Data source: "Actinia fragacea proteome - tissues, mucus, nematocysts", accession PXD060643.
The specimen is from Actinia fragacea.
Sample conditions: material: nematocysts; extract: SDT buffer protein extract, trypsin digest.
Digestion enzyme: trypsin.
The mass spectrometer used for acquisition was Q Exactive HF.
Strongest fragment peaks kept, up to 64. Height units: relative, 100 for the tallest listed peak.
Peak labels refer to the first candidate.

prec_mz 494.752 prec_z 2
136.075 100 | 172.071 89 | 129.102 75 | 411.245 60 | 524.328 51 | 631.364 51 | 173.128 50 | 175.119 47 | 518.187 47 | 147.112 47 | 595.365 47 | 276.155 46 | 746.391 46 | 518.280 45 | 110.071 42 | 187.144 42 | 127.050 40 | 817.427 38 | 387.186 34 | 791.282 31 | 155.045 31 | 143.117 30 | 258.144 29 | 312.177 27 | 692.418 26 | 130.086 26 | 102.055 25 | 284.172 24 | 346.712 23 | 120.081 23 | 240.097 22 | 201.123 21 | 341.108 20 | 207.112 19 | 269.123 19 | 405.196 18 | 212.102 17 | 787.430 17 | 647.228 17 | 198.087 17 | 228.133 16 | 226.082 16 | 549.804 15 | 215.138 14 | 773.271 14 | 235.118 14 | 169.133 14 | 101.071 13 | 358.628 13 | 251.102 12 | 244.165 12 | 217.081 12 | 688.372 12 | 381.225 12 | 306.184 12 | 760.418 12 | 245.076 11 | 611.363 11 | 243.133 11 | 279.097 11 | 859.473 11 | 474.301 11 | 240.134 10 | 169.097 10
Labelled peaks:
147.112 y1
276.155 y2
405.196 y3
518.280 y4
631.364 y5
746.391 y6
817.427 y7
172.071 b2
129.102 y1-18
130.086 y1-17
258.144 y2-18
387.186 y3-18
155.045 b2-17
226.082 b3-17
341.108 b4-17
102.055 imm E
Hits:
#1 GNADLLEEK - 99%
Mods: none
Theoretical neutral mass: 987.4873 Da
Intensity explained: 36%
Bonds covered: 7 of 8
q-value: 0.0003
From protein: Protein-L-isoaspartate(D-aspartate) O-methyltransferase (LOC116289658, A0A6P8HIQ0)
Location: 200-208
Observed mass: 987.489 Da
Residues the ladder does not order: G1-N2